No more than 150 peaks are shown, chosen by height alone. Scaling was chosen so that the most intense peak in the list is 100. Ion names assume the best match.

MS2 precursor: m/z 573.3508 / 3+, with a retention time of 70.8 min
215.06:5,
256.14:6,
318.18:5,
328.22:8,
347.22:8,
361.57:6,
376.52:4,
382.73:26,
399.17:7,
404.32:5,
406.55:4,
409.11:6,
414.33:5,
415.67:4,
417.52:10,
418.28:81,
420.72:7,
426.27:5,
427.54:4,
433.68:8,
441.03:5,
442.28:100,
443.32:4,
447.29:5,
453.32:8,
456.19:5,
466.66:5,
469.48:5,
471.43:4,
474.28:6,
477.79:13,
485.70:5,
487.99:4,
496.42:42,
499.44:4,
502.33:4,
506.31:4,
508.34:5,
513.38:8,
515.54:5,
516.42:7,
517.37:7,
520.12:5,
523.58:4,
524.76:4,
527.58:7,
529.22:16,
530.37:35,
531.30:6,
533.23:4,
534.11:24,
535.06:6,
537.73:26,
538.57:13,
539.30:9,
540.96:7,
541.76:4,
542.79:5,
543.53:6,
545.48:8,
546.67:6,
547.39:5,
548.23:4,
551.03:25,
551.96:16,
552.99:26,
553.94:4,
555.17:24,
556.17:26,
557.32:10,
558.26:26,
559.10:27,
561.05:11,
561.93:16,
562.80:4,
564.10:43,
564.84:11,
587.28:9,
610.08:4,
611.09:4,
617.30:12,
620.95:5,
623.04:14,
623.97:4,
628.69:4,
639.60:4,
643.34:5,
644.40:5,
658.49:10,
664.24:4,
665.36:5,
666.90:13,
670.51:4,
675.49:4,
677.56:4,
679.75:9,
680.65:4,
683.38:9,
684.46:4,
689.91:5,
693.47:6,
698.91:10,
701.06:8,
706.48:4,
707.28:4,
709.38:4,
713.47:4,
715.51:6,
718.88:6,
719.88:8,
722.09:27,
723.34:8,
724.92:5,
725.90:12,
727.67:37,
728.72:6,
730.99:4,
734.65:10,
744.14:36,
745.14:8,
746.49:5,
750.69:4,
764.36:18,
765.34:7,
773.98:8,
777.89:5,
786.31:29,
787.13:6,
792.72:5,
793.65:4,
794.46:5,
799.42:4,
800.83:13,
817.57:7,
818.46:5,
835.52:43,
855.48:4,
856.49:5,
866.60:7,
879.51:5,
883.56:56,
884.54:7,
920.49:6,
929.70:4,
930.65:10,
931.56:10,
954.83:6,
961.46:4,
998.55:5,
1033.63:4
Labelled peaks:
318.18: y2+ +K(+43.01)K
545.48: y4+ +NI
658.49: y5+ +I
883.56: y7+ +PQ
442.28: y7++
477.79: y8++ +A
693.47: b7+
764.36: b8+ +A
382.73: b8++
835.52: b9+ +A
418.28: b9++
587.28: b12++ +PQI
701.06: b14++ +NI
786.31: y6+ or b15++
765.34: b8+ 13C
884.54: y7+ 13C
Rank 1: LRPGVGLAAPQINIK(+43.01)K [85%]; else none of these [15%]
Modified residues: carbamylation on K15; Molecular formula: C77H136N24O20; Calculated mass: 1717.0363 Da; Explained intensity: 27%; Backbone bonds with an ion: 6 of 15; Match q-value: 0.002; Species: Bacillus subtilis; Neutral mass: 1717.031 Da

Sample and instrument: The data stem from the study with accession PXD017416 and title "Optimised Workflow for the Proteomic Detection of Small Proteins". Origin (species): Bacillus subtilis subsp. subtilis str. 168. The sample: strain: 168 trp+; material: cells; extract: Lys-C digest; method: LTQ Orbitrap Elite, CID. Fragmentation mode: CID. Fragment masses are of low resolution, good to about 0.5 m/z.